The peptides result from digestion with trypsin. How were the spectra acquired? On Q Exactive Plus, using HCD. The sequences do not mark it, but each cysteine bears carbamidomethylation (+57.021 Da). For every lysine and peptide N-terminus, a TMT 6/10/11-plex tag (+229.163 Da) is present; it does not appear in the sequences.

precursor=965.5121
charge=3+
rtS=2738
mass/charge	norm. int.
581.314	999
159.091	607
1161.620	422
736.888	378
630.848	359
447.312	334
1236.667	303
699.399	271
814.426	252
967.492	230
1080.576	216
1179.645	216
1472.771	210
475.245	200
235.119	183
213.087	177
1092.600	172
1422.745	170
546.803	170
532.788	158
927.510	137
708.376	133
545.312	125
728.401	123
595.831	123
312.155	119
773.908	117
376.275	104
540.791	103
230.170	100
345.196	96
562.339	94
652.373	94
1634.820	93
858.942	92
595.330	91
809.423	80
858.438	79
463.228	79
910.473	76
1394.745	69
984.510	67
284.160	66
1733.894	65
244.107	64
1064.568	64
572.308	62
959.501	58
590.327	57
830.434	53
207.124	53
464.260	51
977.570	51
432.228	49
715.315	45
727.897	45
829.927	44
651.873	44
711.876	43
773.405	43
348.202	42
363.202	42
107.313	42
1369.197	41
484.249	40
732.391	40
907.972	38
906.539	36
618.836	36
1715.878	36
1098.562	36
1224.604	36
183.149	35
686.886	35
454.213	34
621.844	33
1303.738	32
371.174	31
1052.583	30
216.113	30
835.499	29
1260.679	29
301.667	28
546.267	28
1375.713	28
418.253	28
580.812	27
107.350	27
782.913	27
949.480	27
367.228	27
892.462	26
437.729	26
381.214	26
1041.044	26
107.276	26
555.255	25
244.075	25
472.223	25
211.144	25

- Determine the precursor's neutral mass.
  From (m/z − 1.00728) × 3 we get 2893.514 Da.

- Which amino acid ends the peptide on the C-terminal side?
  Lysine [K].

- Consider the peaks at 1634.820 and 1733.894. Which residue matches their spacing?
  A difference of 99.074 is observed; it matches valine (V), residue mass 99.068.

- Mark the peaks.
  376.275 = y1, 447.312 = y2, 562.339 = y3, 699.399 = y4, 814.426 = y5, 927.510 = y6, 464.260 = y6^2, 1064.568 = y7, 532.788 = y7^2, 1161.620 = y8, 581.314 = y8^2, 1260.679 = y9, 630.848 = y9^2, 1375.713 = y10, 1472.771 = y11, 736.888 = y11^2, 829.927 = y12^2, 1715.878 = y13, 858.438 = y13^2, 907.972 = y14^2, 345.196 = b1, 432.228 = b2, 545.312 = b3, 708.376 = b4, 809.423 = b5, 910.473 = b6, 967.492 = b7, 1080.576 = b8, 1179.645 = b9, 1236.667 = b10, 1422.745 = b11, 1634.820 = b13, 1733.894 = b14, 984.510 = b16^2, 1041.044 = b17^2, 1098.562 = b18^2, 1224.604 = b20^2, 572.308 = y8-18^2, 621.844 = y9-18^2, 892.462 = b6-18, 949.480 = b7-18, 1052.583 = a8, 1394.745 = a11, 959.501 = prec-18^3, 207.124 = internal PH-28, 213.087 = internal PD, 216.113 = internal GW-28, 235.119 = internal PH, 244.107 = internal GW, 312.155 = internal PDV, 348.202 = internal PHI, 463.228 = internal PHID, 546.267 = internal PDVPH, 715.315 = internal PHIDHD, 159.091 = Imm-W, 230.170 = tag ion, 830.434 = y12^2+i, 858.942 = y13^2+i

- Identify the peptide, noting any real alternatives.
  DSIYTTGLVGWPDVPHIDHDAK
Certainty: 99%

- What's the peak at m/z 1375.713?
  Peak at m/z 1375.713, assigned y10: the last 10 residues (DVPHIDHDAK), charge 1+.

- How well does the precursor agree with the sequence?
  That is an error of +4.4 ppm, since the calculated m/z is 965.5078.